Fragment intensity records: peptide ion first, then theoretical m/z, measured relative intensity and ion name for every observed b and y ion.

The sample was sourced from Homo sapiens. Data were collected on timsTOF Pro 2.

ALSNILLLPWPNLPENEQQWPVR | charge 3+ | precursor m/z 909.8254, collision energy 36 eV
641.8124 | 100 y10^2
612.3715 | 94 b6
838.5397 | 88 b8
557.3195 | 85 y4
803.9023 | 82 y13^2
499.2875 | 76 b5
371.2401 | 70 y3
725.4556 | 63 b7
945.4683 | 52 y15^2
942.4792 | 50 y7
386.2034 | 49 b4
1282.6174 | 34 y10

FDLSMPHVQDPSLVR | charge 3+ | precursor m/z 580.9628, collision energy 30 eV
639.8348 | 100 y11^2
574.3146 | 96 y10^2
683.3508 | 89 y12^2
797.4063 | 76 y14^2
571.3562 | 71 y5
525.7881 | 69 y9^2
913.5101 | 58 y8
739.8928 | 53 y13^2
474.3035 | 50 y4
686.3832 | 48 y6
814.4418 | 45 y7
1050.5691 | 44 y9
263.1026 | 34 b2

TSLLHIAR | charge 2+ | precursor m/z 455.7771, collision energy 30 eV
609.3831 | 100 y5
496.2990 | 98 y4
722.4672 | 85 y6
246.1561 | 74 y2
359.2401 | 37 y3
809.4992 | 35 y7
415.2551 | 25 b4
302.1711 | 18 b3

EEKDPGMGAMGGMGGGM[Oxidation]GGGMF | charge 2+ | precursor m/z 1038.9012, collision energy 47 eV
502.2144 | 100 b4
1031.3744 | 55 y12
787.3291 | 54 b7
656.2886 | 48 b6
1046.4281 | 43 b10
468.1911 | 40 y5
672.2480 | 40 y7
974.3528 | 34 y11
599.2672 | 27 b5
844.3505 | 23 b8
915.3876 | 22 b9
1162.4148 | 22 y13
1290.4734 | 20 y15
1233.4519 | 20 y14
1291.5116 | 11 b13

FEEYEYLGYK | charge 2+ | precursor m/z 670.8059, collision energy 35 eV
935.4509 | 100 y7
367.1976 | 67 y3
643.3450 | 58 y5
480.2816 | 52 y4
569.2242 | 49 b4
1064.4935 | 48 y8
772.3876 | 38 y6
406.1609 | 31 b3

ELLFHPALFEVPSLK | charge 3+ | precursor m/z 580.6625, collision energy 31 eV
444.2816 | 100 y4
1068.5876 | 83 b9
749.4268 | 82 y13^2
356.2180 | 62 b3
619.3506 | 61 y11^2
672.3926 | 57 y6
819.4611 | 52 y7
692.8848 | 51 y12^2
543.3501 | 49 y5
410.2342 | 48 y7^2
932.5452 | 46 y8
921.5193 | 40 b8
347.2289 | 40 y3
640.3453 | 37 b5
1100.6350 | 26 y10
808.4352 | 22 b7
1003.5823 | 18 y9